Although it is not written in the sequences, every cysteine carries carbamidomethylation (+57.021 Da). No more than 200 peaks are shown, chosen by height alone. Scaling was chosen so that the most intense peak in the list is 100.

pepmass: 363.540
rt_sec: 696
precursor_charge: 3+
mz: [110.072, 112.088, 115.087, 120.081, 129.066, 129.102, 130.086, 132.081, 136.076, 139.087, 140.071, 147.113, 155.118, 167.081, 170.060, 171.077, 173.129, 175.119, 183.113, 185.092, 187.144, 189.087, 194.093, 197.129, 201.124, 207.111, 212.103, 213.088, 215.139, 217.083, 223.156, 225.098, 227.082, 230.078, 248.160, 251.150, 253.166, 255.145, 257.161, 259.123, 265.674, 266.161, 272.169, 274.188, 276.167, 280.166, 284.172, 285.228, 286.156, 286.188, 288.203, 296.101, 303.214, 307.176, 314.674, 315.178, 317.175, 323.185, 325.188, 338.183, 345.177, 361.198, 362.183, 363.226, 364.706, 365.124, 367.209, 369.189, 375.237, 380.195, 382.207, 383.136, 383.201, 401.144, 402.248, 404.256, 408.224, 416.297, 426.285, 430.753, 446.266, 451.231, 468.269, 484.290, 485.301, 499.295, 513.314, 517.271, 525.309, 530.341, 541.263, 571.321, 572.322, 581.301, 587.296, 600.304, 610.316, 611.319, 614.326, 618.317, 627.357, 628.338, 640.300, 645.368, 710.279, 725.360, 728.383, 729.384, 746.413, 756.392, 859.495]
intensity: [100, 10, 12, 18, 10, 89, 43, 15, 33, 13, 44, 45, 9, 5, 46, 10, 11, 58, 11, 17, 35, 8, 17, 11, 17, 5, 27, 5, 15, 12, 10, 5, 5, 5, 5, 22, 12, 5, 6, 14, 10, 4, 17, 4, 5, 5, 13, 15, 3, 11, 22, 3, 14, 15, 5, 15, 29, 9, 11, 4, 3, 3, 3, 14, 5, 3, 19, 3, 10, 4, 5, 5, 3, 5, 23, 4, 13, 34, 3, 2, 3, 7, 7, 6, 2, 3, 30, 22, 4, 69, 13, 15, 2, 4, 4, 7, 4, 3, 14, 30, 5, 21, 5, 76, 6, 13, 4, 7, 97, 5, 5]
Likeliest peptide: QTLTDNLRK, almost certain
Monoisotopic mass: 1087.5986 Da | Backbone bonds with an ion: 7 of 8 | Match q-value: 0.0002 | Protein match: Aspartate aminotransferase (412675, A0A7M7R6C8) | Measured neutral mass: 1087.598 Da
Peak identities: y1+ = 147.113; y2+ = 303.214; y3+ = 416.297; y4+ = 530.341; y4++ = 265.674; y5+ = 645.368; y5++ = 323.185; y6+ = 746.413; y7+ = 859.495; y1-H2O+ = 129.102; y1-NH3+ = 130.086; y2-NH3+ = 286.188; y4-NH3+ = 513.314; y4-NH3++ = 257.161; y5-H2O+ = 627.357; y5-NH3+ = 628.338; y5-NH3++ = 314.674; y6-NH3+ = 729.384; b2-H2O+ = 212.103; b2-NH3+ = 213.088; b3-H2O+ = 325.188; b5-H2O+ = 541.263; immonium R-NH3 = 112.088

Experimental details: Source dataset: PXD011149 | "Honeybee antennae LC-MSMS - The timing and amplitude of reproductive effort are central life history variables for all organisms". The sample material stems from Apis mellifera. Digestion of the proteins employed trypsin. The mass spectrometer was Q Exactive.